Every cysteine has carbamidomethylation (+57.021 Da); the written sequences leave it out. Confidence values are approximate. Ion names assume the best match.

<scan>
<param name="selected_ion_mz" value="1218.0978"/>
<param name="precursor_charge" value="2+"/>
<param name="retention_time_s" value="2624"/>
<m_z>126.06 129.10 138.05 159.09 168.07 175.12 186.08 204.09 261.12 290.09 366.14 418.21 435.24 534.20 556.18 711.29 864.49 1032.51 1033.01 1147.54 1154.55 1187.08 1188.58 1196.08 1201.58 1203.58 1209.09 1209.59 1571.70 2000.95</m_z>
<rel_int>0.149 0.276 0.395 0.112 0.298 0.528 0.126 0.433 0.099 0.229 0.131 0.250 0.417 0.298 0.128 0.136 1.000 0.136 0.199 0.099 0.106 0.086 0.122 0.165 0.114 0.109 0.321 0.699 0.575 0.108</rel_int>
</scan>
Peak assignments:
- y1, 175.12
- internal-PY, 261.12
- y3-NH3, 418.21
- y3, 435.24
- y7, 864.49
- y17 2+, 1032.51
- y17 2+ isotope, 1033.01
- precursor-H2O 2+, 1209.09
- b11, 1209.59
- b14, 1571.70
- b18, 2000.95
Best match: KGGETSEMYLIQPDTSIKPYR with a sodium ion in place of a proton (+21.982 Da); the site is not settled (confidence 40%)

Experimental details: Organism: Mus musculus. Recorded for this sample: strain: CD1; material: plasma; extract: heparin-bound fraction; health: normal pancreas. Protease: trypsin. The peptides were measured on Q Exactive.